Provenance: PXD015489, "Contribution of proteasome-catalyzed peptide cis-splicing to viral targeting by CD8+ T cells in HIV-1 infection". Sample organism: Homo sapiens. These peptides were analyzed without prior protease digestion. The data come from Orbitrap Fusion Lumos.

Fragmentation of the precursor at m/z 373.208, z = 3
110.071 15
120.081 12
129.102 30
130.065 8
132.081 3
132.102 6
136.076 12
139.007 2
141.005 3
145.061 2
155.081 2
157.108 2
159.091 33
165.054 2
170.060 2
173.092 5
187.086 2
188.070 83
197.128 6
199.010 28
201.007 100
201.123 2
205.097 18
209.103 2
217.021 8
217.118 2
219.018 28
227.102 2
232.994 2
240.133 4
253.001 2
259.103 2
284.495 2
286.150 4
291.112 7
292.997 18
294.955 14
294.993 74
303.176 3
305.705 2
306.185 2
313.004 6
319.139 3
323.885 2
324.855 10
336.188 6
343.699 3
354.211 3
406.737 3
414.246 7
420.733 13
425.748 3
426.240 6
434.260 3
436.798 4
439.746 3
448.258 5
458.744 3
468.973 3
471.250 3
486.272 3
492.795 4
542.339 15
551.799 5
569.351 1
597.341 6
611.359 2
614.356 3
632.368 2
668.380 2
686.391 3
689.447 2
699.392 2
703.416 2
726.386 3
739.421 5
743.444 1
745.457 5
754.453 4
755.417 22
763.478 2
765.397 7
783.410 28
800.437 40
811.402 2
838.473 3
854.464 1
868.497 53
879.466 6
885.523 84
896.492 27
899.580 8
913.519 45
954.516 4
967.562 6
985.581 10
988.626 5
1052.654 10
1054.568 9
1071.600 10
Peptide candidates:
1) REKKSGNLW, probability 0.99
Molecular formula: C49H80N16O14
Theoretical neutral mass: 1116.6040 Da
Backbone bonds with an ion: 6 of 8
Protein match: Nuclear cap-binding protein subunit 3 (NCBP3, Q53F19)
Order not shown by the fragments: R1-E2, S5-G6
Fragment ions: 159.091 imm(W), 187.086 y1-H2O, 205.097 y1, 259.103 int SGN, 286.150 b2, 306.185 b5-H2O^2, 343.699 b6^2, 414.246 b3, 448.258 b8-H2O^2, 542.339 b4, 611.359 b5-H2O, 668.380 b6-H2O, 686.391 b6, 783.410 b7-NH3, 800.437 b7, 885.523 a8, 896.492 b8-NH3, 913.519 b8